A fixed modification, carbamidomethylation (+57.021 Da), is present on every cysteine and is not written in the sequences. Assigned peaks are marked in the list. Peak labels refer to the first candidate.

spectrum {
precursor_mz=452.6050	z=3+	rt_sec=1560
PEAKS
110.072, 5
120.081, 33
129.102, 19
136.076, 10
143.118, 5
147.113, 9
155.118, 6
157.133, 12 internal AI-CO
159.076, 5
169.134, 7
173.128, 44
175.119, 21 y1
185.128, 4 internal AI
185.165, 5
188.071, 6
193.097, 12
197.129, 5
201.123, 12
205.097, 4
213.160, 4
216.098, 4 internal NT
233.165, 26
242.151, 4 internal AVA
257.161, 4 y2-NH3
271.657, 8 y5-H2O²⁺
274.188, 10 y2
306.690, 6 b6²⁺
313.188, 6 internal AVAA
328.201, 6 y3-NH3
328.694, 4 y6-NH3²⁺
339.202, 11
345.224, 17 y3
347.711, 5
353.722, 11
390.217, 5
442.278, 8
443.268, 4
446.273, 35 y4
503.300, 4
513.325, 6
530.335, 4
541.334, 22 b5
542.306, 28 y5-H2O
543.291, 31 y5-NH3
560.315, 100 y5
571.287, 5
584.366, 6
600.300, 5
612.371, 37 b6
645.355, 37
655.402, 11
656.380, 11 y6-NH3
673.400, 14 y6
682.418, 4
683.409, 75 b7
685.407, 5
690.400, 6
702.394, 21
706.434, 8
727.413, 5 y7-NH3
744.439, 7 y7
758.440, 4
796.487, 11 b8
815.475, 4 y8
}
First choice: KLEAVAAINTAVR
Match confidence: 0.99
PTMs: none | Chemical formula: C59H106N18O18 | Monoisotopic mass: 1354.7932 Da | Intensity explained: 56% | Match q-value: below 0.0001 | Observed mass: 1354.793 Da

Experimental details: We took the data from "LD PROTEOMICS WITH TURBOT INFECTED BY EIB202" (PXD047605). Organism of origin: Scophthalmus maximus. Recorded for this sample: material: liver lipid droplets; time: 48 hours post-injection; treatment: PBS injection (control). Protease for the digest: trypsin. Mass spectrometer Q Exactive HF, fragmentation HCD.